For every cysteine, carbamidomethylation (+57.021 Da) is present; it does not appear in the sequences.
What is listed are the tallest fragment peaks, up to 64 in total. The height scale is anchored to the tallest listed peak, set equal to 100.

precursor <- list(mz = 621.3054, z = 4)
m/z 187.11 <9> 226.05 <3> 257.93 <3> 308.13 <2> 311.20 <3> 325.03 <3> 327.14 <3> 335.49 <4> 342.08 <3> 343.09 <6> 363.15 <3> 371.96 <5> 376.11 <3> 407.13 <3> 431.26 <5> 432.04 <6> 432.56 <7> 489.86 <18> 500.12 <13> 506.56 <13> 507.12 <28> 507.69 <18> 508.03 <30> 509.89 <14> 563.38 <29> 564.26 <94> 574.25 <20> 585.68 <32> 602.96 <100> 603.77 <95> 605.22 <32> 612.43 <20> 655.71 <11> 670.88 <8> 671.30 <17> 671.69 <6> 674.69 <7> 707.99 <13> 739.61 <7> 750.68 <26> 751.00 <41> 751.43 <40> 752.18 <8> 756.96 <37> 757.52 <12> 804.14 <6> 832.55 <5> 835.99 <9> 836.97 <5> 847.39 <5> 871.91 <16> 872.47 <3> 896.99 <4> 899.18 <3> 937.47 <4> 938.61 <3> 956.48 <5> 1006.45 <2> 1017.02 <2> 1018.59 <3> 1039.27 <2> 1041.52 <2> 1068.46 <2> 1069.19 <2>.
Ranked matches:
* TIQEHMSESEQLKESHGVKER - fairly confident
Mods: none | Formula: C102H168N32O38S | Matched intensity: 14% | Backbone bonds with an ion: 8 of 20 | Residues whose order the peaks leave open: T1-I2, S7-E8, S9-E10, Q11-E14, S15-R21
Ions assigned:
y19^3+: 756.96
y17^3+: 671.30
y15^2+: 871.91
y13^3+: 509.89
y11^2+: 655.71
b14^2+: 835.99
a2: 187.11
b3: 343.09
b8: 956.48
y16^2+: 937.47

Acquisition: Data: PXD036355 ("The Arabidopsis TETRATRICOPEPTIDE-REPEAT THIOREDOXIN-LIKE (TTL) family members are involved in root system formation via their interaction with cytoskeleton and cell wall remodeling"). Sample source (organism): Arabidopsis thaliana. Protease for the digest: trypsin. Data were collected on Orbitrap Fusion. Fragment masses are of low resolution, good to about 0.5 m/z.